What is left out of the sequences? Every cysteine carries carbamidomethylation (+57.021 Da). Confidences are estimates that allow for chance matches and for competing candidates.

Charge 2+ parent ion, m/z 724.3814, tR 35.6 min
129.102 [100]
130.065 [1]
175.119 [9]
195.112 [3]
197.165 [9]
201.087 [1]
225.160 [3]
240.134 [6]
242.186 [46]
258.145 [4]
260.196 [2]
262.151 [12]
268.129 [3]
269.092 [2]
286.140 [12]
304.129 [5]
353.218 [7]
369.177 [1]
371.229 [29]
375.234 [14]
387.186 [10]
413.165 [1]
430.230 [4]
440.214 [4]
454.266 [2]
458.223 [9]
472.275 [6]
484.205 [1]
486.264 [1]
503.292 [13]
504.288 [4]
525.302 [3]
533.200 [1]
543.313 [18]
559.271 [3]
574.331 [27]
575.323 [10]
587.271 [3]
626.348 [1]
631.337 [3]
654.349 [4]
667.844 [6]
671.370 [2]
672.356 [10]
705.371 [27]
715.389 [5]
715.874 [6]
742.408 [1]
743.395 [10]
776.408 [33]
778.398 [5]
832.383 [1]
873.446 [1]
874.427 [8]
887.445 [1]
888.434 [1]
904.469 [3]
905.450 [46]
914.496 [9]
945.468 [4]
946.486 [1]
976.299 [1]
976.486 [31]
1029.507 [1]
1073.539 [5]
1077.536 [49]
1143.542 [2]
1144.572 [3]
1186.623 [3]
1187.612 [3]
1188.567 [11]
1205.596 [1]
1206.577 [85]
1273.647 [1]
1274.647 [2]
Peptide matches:
#1 IKETAQ[Deamidated]AMAQLSR	0.99
Mass error: -1.3 ppm
Intensity explained: 70%
Cleavages seen: 12 of 12
Source protein: Exostosin-2 (EXT2, Q93063)
Residues: 167-179
Protein's organism: Homo sapiens
Observed mass: 1446.748 Da
Order not fixed by the main ion series: none
Identified fragments:
* 175.119 = y1
* 262.151 = y2
* 375.234 = y3
* 503.292 = y4
* 574.331 = y5
* 705.371 = y6
* 776.408 = y7
* 905.450 = y8
* 976.486 = y9
* 1077.536 = y10
* 1206.577 = y11
* 667.844 = y12^2+
* 242.186 = b2
* 371.229 = b3
* 472.275 = b4
* 543.313 = b5
* 672.356 = b6
* 743.395 = b7
* 874.427 = b8
* 945.468 = b9
* 1186.623 = b11
* 1273.647 = b12
* 486.264 = y4-17
* 887.445 = y8-18
* 1188.567 = y11-18
* 225.160 = b2-17
* 353.218 = b3-18
* 454.266 = b4-18
* 525.302 = b5-18
* 654.349 = b6-18
* 715.874 = precursor-17^2+
* 201.087 = internal AQ[Deamidated]
* 240.134 = internal KE-18
* 258.145 = internal KE
* 430.230 = internal KETA
* 1274.647 = b12 iso1

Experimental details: Origin (species): Homo sapiens. The proteins had been digested by trypsin. Fragmentation by HCD.